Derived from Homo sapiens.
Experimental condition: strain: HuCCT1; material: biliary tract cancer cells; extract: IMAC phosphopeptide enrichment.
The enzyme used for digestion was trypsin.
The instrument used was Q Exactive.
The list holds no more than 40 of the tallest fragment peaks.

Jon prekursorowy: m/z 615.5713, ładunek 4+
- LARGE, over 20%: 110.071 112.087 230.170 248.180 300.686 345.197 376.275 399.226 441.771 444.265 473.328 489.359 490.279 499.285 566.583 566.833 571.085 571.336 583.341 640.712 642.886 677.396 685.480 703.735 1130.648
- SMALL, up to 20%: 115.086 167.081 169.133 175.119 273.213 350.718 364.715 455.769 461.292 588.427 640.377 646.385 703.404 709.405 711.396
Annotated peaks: 376.275 y1 +K(+229.16), 489.359 y2 +L, 588.427 y3 +V, 685.480 y4 +P, 642.886 y9^2+, 345.197 b1 +(+229.16)-D, 444.265 b2 +V, 300.686 b3^2+ +R, 364.715 b4^2+ +Q, 677.396 y10-H3PO4^2+, 583.341 b3-NH3, 711.396 b4-NH3, 399.226 b5-H3PO4^2+, 455.769 b6-H3PO4^2+, 112.087 imm R-NH3, 230.170 tag ion
Top candidate: (+229.16)-DVRQS(+79.97)LS(+79.97)PMSQRPVLK(+229.16) (0.75); or (+229.16)-DVRQS(+79.97)LSPMS(+79.97)QRPVLK(+229.16) (0.25)
Positional isomers that this scan does not fully resolve.
Organism: Homo sapiens